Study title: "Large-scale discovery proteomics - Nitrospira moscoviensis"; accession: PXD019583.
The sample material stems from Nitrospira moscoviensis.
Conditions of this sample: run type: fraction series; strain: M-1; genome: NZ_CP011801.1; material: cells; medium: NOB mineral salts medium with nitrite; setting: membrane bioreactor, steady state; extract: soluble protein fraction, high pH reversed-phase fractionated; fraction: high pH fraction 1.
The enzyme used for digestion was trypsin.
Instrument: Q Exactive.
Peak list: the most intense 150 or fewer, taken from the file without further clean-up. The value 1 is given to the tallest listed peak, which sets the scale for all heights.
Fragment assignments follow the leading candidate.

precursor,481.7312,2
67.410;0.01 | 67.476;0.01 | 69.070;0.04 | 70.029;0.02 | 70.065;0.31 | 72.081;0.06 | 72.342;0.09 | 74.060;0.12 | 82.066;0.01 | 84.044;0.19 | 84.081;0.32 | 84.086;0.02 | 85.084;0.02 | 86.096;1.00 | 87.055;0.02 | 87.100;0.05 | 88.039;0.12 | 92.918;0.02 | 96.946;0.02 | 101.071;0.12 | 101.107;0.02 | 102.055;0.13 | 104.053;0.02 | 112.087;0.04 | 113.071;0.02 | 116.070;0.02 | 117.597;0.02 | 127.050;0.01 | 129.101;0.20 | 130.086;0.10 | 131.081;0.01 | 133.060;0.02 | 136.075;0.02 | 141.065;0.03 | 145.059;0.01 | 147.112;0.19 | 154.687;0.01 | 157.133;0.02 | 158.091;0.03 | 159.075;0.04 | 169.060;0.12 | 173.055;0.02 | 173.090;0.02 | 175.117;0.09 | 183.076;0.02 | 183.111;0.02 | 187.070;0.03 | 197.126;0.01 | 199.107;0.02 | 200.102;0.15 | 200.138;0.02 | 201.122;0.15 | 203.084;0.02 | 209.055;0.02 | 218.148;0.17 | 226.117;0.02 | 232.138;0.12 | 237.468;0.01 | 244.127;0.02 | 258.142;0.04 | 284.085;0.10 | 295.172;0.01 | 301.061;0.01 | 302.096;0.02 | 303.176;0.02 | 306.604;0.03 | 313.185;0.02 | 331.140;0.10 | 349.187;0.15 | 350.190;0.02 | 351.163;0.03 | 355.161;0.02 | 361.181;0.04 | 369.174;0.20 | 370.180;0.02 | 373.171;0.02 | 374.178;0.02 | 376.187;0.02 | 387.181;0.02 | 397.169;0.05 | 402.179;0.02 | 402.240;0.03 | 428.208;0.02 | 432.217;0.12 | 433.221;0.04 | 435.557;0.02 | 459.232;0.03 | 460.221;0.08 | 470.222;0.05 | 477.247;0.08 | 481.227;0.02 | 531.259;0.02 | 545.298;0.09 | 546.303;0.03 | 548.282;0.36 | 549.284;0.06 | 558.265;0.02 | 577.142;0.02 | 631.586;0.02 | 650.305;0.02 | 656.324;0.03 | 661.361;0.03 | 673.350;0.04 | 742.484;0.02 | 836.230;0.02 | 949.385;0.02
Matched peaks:
- 147.112: y1
- 218.148: y2
- 349.187: y3
- 477.247: y4
- 548.282: y5
- 661.361: y6
- 187.070: b2
- 302.096: b3
- 129.101: y1-H2O
- 130.086: y1-NH3
- 200.138: y2-H2O
- 201.122: y2-NH3
- 459.232: y4-H2O
- 460.221: y4-NH3
- 531.259: y5-NH3
- 169.060: b2-H2O
- 284.085: b3-H2O
- 397.169: b4-H2O
- 102.055: a1
- 159.075: a2
- 145.059: int GD-CO
- 173.055: int GD
- 200.102: int AQ
- 203.084: int MA
- 313.185: int IAQ
- 331.140: int AQM
- 402.179: int AQMA
- 428.208: int DIAQ
- 84.044: E-H2O immonium
- 84.081: K-NH3 immonium
- 86.096: L/I immonium
- 88.039: D immonium
- 101.071: Q immonium
- 101.107: K immonium
- 104.053: M immonium
- 85.084: K-NH3 immonium M+1
- 87.100: L/I immonium M+1
- 350.190: y3 M+1
- 549.284: y5 M+1
Ranked matches:
#1 EGDIAQMAK, 99%
Modified residues: none; Molecular formula: C39H67N11O15S; Monoisotopic mass: 961.4539 Da; Explained intensity: 64%; Cleavages seen: 7 of 8; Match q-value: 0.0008; Protein's organism: Nitrospira moscoviensis; Neutral mass: 961.448 Da
Probably mixed in: KDEPPTTQIAEGR (3+), giving y1 175.117, y2 232.138, b2 244.127, y3 361.181, b3 373.171, y4 432.217, b4 470.222, y5 545.298